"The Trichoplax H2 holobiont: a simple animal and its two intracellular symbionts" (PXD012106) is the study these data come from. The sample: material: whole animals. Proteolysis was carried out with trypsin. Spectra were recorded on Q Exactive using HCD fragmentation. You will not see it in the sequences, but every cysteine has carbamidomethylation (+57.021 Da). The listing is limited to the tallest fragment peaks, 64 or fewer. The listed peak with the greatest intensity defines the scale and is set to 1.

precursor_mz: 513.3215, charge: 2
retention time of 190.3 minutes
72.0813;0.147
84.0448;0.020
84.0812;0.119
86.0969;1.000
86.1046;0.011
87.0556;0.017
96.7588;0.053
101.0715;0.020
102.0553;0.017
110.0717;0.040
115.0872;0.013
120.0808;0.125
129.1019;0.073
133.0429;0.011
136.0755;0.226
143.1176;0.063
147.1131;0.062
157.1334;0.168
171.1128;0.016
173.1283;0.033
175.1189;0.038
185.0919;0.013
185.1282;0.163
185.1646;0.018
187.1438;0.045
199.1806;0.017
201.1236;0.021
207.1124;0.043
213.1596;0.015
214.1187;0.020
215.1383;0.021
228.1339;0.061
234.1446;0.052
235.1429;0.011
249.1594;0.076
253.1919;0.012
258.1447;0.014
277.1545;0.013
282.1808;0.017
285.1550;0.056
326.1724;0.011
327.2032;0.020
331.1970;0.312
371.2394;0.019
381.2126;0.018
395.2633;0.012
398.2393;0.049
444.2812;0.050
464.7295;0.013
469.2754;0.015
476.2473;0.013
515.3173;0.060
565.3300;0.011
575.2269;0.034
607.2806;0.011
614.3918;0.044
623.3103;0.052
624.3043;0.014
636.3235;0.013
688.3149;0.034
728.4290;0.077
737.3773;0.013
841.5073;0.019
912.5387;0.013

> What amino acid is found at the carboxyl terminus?
Lysine (K).

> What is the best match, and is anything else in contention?
LAINVAIPSK - almost certain, 99%

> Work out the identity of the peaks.
147.1131 -> y1 +K, 234.1446 -> y2 +S, 331.1970 -> y3 +P, 444.2812 -> y4 +I, 515.3173 -> y5 +A, 614.3918 -> y6 +V, 728.4290 -> y7 +N, 841.5073 -> y8 +I, 185.1282 -> b2 +LA, 129.1019 -> y1-H2O, 249.1594 -> y5-H2O++, 565.3300 -> b6-NH3, 157.1334 -> a2, 143.1176 -> internal-VA-CO, 171.1128 -> internal-VA, 185.0919 -> internal-PS, 214.1187 -> internal-NV, 228.1339 -> internal-IN, 282.1808 -> internal-AIP, 285.1550 -> internal-NVA, 327.2032 -> internal-INV, 398.2393 -> internal-AINV, 72.0813 -> imm(V), 84.0812 -> imm(K-NH3), 86.0969 -> imm(L/I), 87.0556 -> imm(N)
Probable second peptide in the scan: KSEDDLLLQDFSK/3 at m/z 513.26, with 381.2126 -> y3, 575.2269 -> b5, 688.3149 -> b6, 737.3773 -> y6